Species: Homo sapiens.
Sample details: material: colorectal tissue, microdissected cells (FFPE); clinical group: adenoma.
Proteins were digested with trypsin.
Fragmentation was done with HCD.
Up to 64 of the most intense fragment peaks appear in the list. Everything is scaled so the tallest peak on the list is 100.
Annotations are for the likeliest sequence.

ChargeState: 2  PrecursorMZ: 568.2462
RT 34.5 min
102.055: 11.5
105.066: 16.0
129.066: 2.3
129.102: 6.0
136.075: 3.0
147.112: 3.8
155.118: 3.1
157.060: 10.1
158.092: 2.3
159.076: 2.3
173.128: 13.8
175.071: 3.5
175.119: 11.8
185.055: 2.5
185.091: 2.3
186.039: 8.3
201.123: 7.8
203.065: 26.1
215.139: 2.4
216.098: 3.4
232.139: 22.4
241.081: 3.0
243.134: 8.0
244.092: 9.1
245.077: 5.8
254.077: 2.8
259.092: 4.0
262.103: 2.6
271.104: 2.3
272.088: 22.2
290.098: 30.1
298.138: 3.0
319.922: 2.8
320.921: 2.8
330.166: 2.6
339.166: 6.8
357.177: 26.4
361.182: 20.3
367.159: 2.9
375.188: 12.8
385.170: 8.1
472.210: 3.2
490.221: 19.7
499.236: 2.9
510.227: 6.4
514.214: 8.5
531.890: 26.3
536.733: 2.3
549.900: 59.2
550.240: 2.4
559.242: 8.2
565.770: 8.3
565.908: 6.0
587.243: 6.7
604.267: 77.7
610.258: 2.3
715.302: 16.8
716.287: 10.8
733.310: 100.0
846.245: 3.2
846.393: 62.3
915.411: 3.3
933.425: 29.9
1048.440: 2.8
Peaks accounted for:
* 175.119 = y1 +R
* 232.139 = y2 +G
* 361.182 = y3 +E
* 490.221 = y4 +E
* 604.267 = y5 +N
* 733.310 = y6 +E
* 367.159 = y6++
* 846.393 = y7 +L
* 933.425 = y8 +S
* 203.065 = b2 +SN(deam)
* 290.098 = b3 +S
* 158.092 = y1-NH3
* 472.210 = y4-H2O
* 587.243 = y5-NH3
* 715.302 = y6-H2O
* 716.287 = y6-NH3
* 915.411 = y8-H2O
* 185.055 = b2-H2O
* 186.039 = b2-NH3
* 272.088 = b3-H2O
* 385.170 = b4-H2O
* 514.214 = b5-H2O
* 175.071 = a2
* 262.103 = a3
* 559.242 = precursor-H2O++
* 173.128 = int SL-CO
* 201.123 = int SL
* 215.139 = int LE-CO
* 216.098 = int EN-CO
* 241.081 = int EE-H2O
* 243.134 = int LE
* 244.092 = int EN
* 259.092 = int EE
* 330.166 = int SLE
* 339.166 = int LEN-H2O
* 357.177 = int LEN
* 102.055 = Imm-E
Match: SN(deam)SLENEEGR
Confidence: 99%
Modified residues: deamidation on N2
Formula: C43H70N14O22
Precursor mass error: -0.9 ppm
Share of listed intensity explained: 75%